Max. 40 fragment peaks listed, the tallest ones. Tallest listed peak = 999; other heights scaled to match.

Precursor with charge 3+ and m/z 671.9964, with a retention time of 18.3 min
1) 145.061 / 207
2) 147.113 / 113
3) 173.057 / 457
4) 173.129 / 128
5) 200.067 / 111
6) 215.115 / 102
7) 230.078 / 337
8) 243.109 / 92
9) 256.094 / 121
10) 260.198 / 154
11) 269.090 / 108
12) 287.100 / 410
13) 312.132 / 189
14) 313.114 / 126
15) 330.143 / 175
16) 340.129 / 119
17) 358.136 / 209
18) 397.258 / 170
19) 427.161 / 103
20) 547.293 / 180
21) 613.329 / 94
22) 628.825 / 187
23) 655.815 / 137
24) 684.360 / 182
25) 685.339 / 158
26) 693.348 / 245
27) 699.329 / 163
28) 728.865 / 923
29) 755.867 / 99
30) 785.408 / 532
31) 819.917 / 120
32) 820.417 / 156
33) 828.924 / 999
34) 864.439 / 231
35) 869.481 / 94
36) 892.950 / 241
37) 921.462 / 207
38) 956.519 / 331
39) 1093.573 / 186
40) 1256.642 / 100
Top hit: DGGGASLAEYHSK(cam)ASEHLK, probability 75%
Observed mass: 2012.967 Da
Peak assignments:
1) 145.061 / 207 = a2
2) 147.113 / 113 = y1
3) 173.057 / 457 = b2
4) 173.129 / 128 = ?
5) 200.067 / 111 = ?
6) 215.115 / 102 = ?
7) 230.078 / 337 = b3
8) 243.109 / 92 = internal-GGGA
9) 256.094 / 121 = ?
10) 260.198 / 154 = y2
11) 269.090 / 108 = b4-H2O
12) 287.100 / 410 = b4
13) 312.132 / 189 = ?
14) 313.114 / 126 = ?
15) 330.143 / 175 = a5
16) 340.129 / 119 = b5-H2O
17) 358.136 / 209 = b5
18) 397.258 / 170 = y3
19) 427.161 / 103 = b6-H2O
20) 547.293 / 180 = y9^2
21) 613.329 / 94 = y5
22) 628.825 / 187 = y10^2
23) 655.815 / 137 = ?
24) 684.360 / 182 = ?
25) 685.339 / 158 = ?
26) 693.348 / 245 = y11^2
27) 699.329 / 163 = ?
28) 728.865 / 923 = y12^2
29) 755.867 / 99 = ?
30) 785.408 / 532 = y13^2
31) 819.917 / 120 = y14-H2O^2
32) 820.417 / 156 = y14-NH3^2
33) 828.924 / 999 = y14^2
34) 864.439 / 231 = y15^2
35) 869.481 / 94 = y7
36) 892.950 / 241 = y16^2
37) 921.462 / 207 = y17^2
38) 956.519 / 331 = y8
39) 1093.573 / 186 = y9
40) 1256.642 / 100 = y10

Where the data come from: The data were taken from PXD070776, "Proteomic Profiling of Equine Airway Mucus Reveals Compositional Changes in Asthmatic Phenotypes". Taxonomy: Equus caballus. The sample: material: airway mucus from bronchoalveolar lavage fluid; extract: Alcian Blue precipitated mucus pellet, FASP tryptic digest. Proteolytic enzyme: trypsin. Fragmentation: HCD; instrument: Q Exactive HF.